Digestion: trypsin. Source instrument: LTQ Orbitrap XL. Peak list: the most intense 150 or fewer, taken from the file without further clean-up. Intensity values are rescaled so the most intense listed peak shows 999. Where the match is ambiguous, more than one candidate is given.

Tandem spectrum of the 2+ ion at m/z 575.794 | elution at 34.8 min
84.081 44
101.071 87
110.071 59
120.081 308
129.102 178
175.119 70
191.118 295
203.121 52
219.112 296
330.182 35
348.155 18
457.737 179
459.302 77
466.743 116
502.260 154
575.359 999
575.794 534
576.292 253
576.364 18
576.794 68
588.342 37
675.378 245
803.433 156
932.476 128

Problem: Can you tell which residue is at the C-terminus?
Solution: Arginine, R.

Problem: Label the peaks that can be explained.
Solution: 175.119 is y1 +R, 459.302 is y4 +GKV, 588.342 is y5 +E, 675.378 is y6 +S, 803.433 is y7 +Q, 932.476 is y8 +E, 466.743 is y8 2+, 502.260 is y9 2+ +A, 219.112 is b2 +FA, 348.155 is b3 +E, 457.737 is y8-H2O 2+, 191.118 is a2, 575.794 is parent 2+, 84.081 is immonium K-NH3, 101.071 is immonium Q, 120.081 is immonium F, 576.292 is parent 2+ M+1, 576.794 is parent 2+ M+2

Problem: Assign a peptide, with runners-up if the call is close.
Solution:
- FAEQSEGKVR, 99%